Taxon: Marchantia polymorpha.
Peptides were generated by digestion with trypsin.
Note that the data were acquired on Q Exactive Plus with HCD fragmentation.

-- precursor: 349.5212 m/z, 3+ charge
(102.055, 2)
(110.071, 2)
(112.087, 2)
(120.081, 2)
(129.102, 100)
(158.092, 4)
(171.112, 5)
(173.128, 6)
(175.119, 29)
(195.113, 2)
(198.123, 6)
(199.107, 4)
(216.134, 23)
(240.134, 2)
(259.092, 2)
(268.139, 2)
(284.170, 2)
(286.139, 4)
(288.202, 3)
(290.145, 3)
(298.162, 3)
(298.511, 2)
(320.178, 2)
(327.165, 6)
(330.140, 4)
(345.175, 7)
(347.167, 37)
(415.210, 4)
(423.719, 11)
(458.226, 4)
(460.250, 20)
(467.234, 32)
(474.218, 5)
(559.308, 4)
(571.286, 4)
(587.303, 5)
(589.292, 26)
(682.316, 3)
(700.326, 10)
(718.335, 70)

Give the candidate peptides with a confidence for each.
ISKEEIGDR 0.99

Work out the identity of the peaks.
imm(E)	102.055
imm(R-NH3)	112.087
y1-NH3	158.092
int. IG	171.112
a2	173.128
y1	175.119
int. SK-H2O	198.123
int. SK	216.134
int. EE	259.092
int. IGD	286.139
y2	290.145
int. SKE-H2O	327.165
y3-NH3	330.140
int. SKE	345.175
y3	347.167
y7-NH3++	415.210
y7++	423.719
y8-H2O++	458.226
y4	460.250
y8++	467.234
int. SKEE	474.218
a5	559.308
y5-H2O	571.286
b5	587.303
y5	589.292
y6-H2O	700.326
y6	718.335

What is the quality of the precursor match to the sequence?
Calculated m/z: 349.5207; error: +1.3 ppm.

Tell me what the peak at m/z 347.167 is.
Peak m/z 347.167 -> y3: the last 3 residues (GDR), charge 1+.

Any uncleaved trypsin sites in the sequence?
The enzyme failed to cut after K3, giving a count of 1.

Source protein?
Elongation factor P (AXG93_3158s1010, A0A176VM00), residues 145 to 153.